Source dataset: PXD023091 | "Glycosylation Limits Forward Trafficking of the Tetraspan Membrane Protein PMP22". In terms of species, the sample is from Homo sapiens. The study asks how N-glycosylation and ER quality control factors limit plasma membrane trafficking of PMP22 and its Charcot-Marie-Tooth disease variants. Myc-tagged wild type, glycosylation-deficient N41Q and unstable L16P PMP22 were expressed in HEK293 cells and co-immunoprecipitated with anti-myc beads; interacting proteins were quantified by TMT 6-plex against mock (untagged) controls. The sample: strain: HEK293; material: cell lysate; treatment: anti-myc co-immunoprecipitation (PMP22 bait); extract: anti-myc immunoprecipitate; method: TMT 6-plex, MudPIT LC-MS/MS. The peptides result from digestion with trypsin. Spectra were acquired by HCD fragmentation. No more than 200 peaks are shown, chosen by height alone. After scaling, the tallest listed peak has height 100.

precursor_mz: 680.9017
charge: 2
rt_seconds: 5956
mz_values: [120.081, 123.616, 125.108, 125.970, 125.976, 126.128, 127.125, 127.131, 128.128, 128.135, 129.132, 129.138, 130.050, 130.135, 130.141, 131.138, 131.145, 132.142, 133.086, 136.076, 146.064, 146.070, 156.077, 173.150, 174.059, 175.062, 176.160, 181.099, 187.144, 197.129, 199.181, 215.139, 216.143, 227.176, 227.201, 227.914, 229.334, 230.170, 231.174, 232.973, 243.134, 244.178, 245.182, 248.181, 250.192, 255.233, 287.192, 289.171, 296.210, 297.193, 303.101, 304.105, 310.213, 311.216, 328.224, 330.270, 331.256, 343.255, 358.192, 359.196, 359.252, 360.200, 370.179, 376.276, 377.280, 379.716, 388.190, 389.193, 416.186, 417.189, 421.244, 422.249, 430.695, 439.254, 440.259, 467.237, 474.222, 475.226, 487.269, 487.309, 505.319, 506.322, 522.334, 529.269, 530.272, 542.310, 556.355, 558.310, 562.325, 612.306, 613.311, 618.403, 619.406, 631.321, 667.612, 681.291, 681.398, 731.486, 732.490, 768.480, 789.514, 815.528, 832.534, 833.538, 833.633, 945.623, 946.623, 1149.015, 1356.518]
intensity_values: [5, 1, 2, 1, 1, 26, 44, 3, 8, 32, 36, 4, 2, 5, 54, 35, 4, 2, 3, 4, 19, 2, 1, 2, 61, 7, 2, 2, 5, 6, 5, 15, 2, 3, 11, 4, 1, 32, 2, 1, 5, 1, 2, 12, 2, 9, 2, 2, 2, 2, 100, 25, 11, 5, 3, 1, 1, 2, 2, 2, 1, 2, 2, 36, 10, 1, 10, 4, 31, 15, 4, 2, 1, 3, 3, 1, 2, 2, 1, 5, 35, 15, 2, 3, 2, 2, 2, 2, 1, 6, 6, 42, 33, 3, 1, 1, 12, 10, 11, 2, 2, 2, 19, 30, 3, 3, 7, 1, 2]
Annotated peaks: y1 +K[+229.1629] at 376.276, y2 +E at 505.319, y3 +L at 618.403, y4 +I at 731.486, y5 +T at 832.534, y6 +I at 945.623, b1 +[+42.0106]-M at 174.059, b2 +E at 303.101, b3 +L at 416.186, b4 +I at 529.269, y1-NH3 at 359.252, y2-H2O at 487.309, b5-H2O at 612.306, a1 at 146.064, a3 at 388.190, int. IT-CO at 187.144, int. IT-H2O at 197.129, int. LI-CO at 199.181, int. IT at 215.139, int. LI at 227.176, int. EL at 243.134, int. LIT-H2O at 310.213, int. LIT at 328.224, intact tag at 230.170, tag reporter at 126.128, tag reporter at 127.125, tag reporter at 127.131, tag reporter at 128.128, tag reporter at 128.135, tag reporter at 129.132, tag reporter at 129.138, tag reporter at 130.135, tag reporter at 130.141, tag reporter at 131.138, tag reporter at 131.145, tag reporter+i at 132.142, b1+i at 175.062, int. IT+i at 216.143, intact tag+i at 231.174, b2+i at 304.105, int. LIT-H2O+i at 311.216, y1+i at 377.280, a3+i at 389.193, b3+i at 417.189, y2+i at 506.322, y3+i at 619.406
Call: [+42.0106]-MELITILEK[+229.1629], 99%
Chemical formula: C59[13C]4H110N11[15N]O18S; Calculated monoisotopic mass: 1359.7886 Da; Error: +0.2 ppm; Bond coverage: 8 of 8; Protein: Importin subunit beta-1 (KPNB1, Q14974); Location: 1-9; Taxon: Homo sapiens; Observed mass: 1359.789 Da